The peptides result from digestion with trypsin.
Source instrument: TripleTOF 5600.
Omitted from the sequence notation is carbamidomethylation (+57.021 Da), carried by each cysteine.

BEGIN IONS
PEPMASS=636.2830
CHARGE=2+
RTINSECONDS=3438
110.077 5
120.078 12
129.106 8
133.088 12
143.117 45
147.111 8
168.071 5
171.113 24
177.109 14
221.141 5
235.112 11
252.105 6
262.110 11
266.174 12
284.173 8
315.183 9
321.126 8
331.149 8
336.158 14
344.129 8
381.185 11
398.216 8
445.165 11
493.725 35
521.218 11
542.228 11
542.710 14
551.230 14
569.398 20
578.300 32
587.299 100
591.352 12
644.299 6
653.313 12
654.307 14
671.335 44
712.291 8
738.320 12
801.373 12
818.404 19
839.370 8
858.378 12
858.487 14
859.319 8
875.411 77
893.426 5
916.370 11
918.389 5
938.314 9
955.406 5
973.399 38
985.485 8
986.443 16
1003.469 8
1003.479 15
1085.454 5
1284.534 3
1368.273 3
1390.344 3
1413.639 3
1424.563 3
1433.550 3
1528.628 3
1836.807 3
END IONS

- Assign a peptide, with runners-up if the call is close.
  GIQGFGS[Phospho]FNHK
Confidence: confident

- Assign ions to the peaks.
  precursor-H3PO4++	587.299
y8-H3PO4	875.411
a2	143.117
y6-H3PO4	671.335
y8	973.399
b2	171.113
y7-H3PO4	818.404
y9-H3PO4	1003.479
y9-NH3++	542.710
y9++	551.230
F immonium	120.078
y3-NH3	381.185
y9-H2O++	542.228
y7	916.370
y1	147.111
y2	284.173
y3	398.216
y5	712.291

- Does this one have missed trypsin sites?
  Zero missed sites.